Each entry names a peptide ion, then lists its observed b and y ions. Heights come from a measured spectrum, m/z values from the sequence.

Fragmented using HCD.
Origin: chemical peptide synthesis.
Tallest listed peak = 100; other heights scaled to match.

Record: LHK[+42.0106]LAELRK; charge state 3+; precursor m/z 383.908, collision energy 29
```
147.11 : 12 y_1
208.65 : 20 y_3++
211.13 : 2 b_3++
251.15 : 54 b_2
273.17 : 2 y_4++
303.21 : 12 y_2
308.69 : 10 y_5++
365.23 : 5 y_6++
416.30 : 65 y_3
421.26 : 100 b_3
450.29 : 40 y_7++
518.82 : 84 y_8++
534.34 : 28 b_4
545.34 : 72 y_4
605.38 : 11 b_5
616.38 : 70 y_5
729.46 : 37 y_6
734.42 : 4 b_6
899.57 : 13 y_7
```

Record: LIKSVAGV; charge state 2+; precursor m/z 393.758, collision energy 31
```
118.09 : 63 y_1
175.11 : 68 y_2
227.18 : 11 b_2
246.14 : 14 y_3
345.21 : 5 y_4
355.27 : 3 b_3
432.25 : 5 y_5
442.30 : 7 b_4
541.37 : 4 b_5
560.34 : 100 y_6
612.41 : 6 b_6
669.43 : 7 b_7
673.42 : 23 y_7
```

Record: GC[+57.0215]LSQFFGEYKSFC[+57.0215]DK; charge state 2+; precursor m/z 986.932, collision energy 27
```
147.11 : 15 y_1
218.06 : 38 b_2
262.14 : 16 y_2
331.14 : 27 b_3
418.18 : 17 b_4
422.17 : 28 y_3
569.24 : 13 y_4
656.27 : 56 y_5
693.30 : 12 b_6
714.32 : 9 y_11++
778.35 : 13 y_12++
784.37 : 23 y_6
821.86 : 49 y_13++
878.41 : 39 y_14++
913.88 : 13 b_15++
947.43 : 25 y_7
958.42 : 8 y_15++
1076.47 : 14 y_8
1133.49 : 77 y_9
1280.56 : 100 y_10
1404.63 : 10 b_12
1427.63 : 81 y_11
1551.69 : 12 b_13
1555.69 : 16 y_12
1642.72 : 27 y_13
```

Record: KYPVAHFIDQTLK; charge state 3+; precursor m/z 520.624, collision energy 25
```
147.11 : 5 y_1
292.17 : 9 b_2
348.70 : 10 b_6++
422.23 : 6 b_7++
432.74 : 1 y_7++
489.30 : 5 y_4
501.27 : 4 y_8++
536.28 : 3 b_9++
536.79 : 6 y_9++
559.32 : 3 b_5
586.33 : 3 y_10++
600.31 : 1 b_10++
604.33 : 4 y_5
634.85 : 100 y_11++
650.84 : 4 b_11++
696.38 : 2 b_6
707.38 : 5 b_12++
716.39 : 34 y_12++
717.41 : 12 y_6
864.48 : 10 y_7
1001.54 : 3 y_8
```

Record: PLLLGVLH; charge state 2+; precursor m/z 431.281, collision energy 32
```
156.08 : 100 y_1
211.14 : 77 b_2
269.16 : 58 y_2
324.23 : 23 b_3
368.23 : 6 y_3
425.25 : 29 y_4
437.31 : 2 b_4
494.33 : 6 b_5
538.33 : 31 y_5
593.40 : 6 b_6
651.42 : 43 y_6
764.50 : 17 y_7
```

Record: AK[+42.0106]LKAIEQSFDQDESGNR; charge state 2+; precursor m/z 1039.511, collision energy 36
```
175.12 : 7 y_1
242.15 : 100 b_2
355.23 : 27 b_3
433.22 : 21 y_4
483.33 : 6 b_4
554.37 : 30 b_5
562.26 : 32 y_5
677.28 : 7 y_6
805.34 : 44 y_7
920.37 : 7 y_8
1154.47 : 23 y_10
1282.53 : 19 y_11
1411.57 : 34 y_12
1524.66 : 34 y_13
1595.69 : 34 y_14
```

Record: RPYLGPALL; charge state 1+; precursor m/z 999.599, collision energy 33
```
245.19 : 19 y_2
254.16 : 35 b_2
413.28 : 21 y_4
470.30 : 20 y_5
530.31 : 26 b_4
587.33 : 35 b_5
755.42 : 19 b_7
843.50 : 32 y_8
868.50 : 100 b_8
```

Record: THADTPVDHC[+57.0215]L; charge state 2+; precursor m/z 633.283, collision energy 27
```
239.11 : 100 b_2
292.13 : 21 y_2
310.15 : 24 b_3
425.18 : 15 b_4
429.19 : 16 y_3
487.72 : 12 b_9++
526.23 : 18 b_5
544.22 : 12 y_4
567.74 : 38 b_10++
582.76 : 38 y_10++
722.35 : 8 b_7
740.34 : 30 y_6
837.37 : 13 b_8
841.39 : 21 y_7
956.41 : 27 y_8
974.43 : 13 b_9
1027.45 : 96 y_9
```

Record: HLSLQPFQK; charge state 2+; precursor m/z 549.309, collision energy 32
```
147.11 : 16 y_1
251.15 : 100 b_2
275.17 : 17 y_2
290.17 : 15 b_5++
338.18 : 10 b_3
338.69 : 8 b_6++
422.24 : 7 y_3
451.27 : 11 b_4
519.29 : 87 y_4
579.32 : 67 b_5
647.35 : 3 y_5
760.44 : 6 y_6
823.45 : 12 b_7
847.47 : 73 y_7
951.50 : 5 b_8
960.55 : 32 y_8
```

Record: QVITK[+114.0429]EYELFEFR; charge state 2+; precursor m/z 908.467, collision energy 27
```
175.12 : 11 y_1
228.13 : 45 b_2
322.19 : 30 y_2
341.22 : 24 b_3
407.23 : 7 b_6++
442.27 : 6 b_4
451.23 : 30 y_3
598.30 : 42 y_4
684.40 : 7 b_5
687.84 : 27 y_9++
711.38 : 32 y_5
738.36 : 66 y_10++
794.90 : 57 y_11++
813.45 : 6 b_6
840.43 : 39 y_6
844.44 : 9 y_12++
1003.49 : 68 y_7
1105.55 : 3 b_8
1132.53 : 100 y_8
1218.64 : 5 b_9
1365.70 : 4 b_10
1374.67 : 40 y_9
1475.72 : 67 y_10
1588.80 : 41 y_11
```